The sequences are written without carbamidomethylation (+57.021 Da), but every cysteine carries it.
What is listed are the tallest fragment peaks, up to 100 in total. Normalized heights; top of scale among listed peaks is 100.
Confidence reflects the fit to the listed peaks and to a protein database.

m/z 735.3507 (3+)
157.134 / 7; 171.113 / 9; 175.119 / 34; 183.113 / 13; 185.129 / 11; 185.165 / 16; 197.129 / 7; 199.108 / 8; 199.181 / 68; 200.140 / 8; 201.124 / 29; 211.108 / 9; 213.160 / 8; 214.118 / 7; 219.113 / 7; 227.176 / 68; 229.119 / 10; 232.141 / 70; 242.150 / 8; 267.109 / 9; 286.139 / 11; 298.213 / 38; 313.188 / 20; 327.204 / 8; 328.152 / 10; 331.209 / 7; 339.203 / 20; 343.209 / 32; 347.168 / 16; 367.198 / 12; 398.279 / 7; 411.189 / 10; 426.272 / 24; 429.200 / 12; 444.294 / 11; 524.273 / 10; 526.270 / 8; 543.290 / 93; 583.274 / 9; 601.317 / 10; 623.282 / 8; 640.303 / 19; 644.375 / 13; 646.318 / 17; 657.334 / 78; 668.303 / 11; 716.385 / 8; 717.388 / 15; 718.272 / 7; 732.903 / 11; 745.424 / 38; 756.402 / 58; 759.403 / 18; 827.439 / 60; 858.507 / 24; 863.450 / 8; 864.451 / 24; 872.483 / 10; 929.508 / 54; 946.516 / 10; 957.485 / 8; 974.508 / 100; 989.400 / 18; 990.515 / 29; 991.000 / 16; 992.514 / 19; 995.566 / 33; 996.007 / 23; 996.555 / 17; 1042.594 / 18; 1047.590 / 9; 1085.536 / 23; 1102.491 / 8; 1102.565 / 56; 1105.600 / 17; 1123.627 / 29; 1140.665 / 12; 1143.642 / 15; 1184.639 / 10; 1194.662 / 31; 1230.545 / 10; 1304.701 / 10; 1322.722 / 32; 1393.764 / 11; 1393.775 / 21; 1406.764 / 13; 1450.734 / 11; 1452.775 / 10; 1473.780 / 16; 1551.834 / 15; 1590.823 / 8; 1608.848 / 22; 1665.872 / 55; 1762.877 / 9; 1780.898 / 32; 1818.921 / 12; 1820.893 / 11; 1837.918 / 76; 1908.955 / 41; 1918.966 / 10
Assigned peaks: 175.119 (y1), 201.124 (a2), 211.108 (b2-H2O), 229.119 (b2), 232.141 (y2), 286.139 (b3), 347.168 (y3), 367.198 (b4-H2O), 543.290 (y5), 583.274 (b6-H2O), 657.334 (y6), 756.402 (y7), 827.439 (y8), 957.485 (y9-NH3), 974.508 (y9), 989.400 (b10), 1085.536 (y10-NH3), 1102.491 (b11), 1102.565 (y10), 1230.545 (b12)
Proposed peptide: EVGVDTGGCNIQFAVNPVDGR
Certainty: secure
PTMs: only the fixed ones
Formula: C92H146N28O33S
Calculated monoisotopic mass: 2203.0328 Da
Share of listed intensity explained: 33%
Protein match: Carbamoyl phosphate synthase large chain (carB, A0ABY3ZFN0)
Precursor neutral mass: 2203.030 Da

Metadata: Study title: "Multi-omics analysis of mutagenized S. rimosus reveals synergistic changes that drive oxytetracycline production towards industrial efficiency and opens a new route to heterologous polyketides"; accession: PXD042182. Taxonomy: Streptomyces rimosus subsp. rimosus. Sample details: material: cells. Enzyme used for proteolysis: trypsin. Mass spectrometer: Q Exactive HF. Fragments with a clear isotope pattern were recalculated as singly charged ions.